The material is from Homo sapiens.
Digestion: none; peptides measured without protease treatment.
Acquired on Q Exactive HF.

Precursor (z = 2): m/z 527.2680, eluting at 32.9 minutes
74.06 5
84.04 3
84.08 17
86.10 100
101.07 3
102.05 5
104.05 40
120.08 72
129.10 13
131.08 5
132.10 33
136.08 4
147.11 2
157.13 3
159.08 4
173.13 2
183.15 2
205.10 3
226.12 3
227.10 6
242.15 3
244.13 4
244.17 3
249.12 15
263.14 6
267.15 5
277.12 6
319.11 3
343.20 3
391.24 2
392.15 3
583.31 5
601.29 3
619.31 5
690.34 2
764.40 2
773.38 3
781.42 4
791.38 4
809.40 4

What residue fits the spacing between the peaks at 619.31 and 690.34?
The residue matching the gap of 71.03 is alanine (A), residue mass 71.04.

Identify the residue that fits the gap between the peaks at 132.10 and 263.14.
The observed gap, 131.04, agrees with the residue mass of methionine (M), 131.04.

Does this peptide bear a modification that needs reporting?
None.

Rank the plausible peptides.
FEDKVATML
Confidence: 99%

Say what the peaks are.
m/z 86.10: imm L/I
m/z 120.08: imm F
m/z 104.05: imm M
m/z 132.10: y1
m/z 84.08: imm K-NH3
m/z 249.12: a2
m/z 263.14: y2
m/z 277.12: b2
m/z 74.06: imm T
m/z 102.05: imm E
m/z 619.31: b5
m/z 244.13: internal DK
m/z 791.38: b7
m/z 601.29: b5-H2O
m/z 84.04: imm E-H2O
m/z 392.15: b3
m/z 773.38: b7-H2O
m/z 343.20: internal DKV
m/z 690.34: b6

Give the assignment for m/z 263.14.
The annotation at m/z 263.14 is y2, which stands for the last 2 residues (ML), charge 1+.

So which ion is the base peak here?
The signal at m/z 86.10 corresponds to imm L/I, namely the immonium ion of leucine or isoleucine.

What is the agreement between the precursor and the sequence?
Calculation gives m/z 527.2679, hence an error of +0.2 ppm.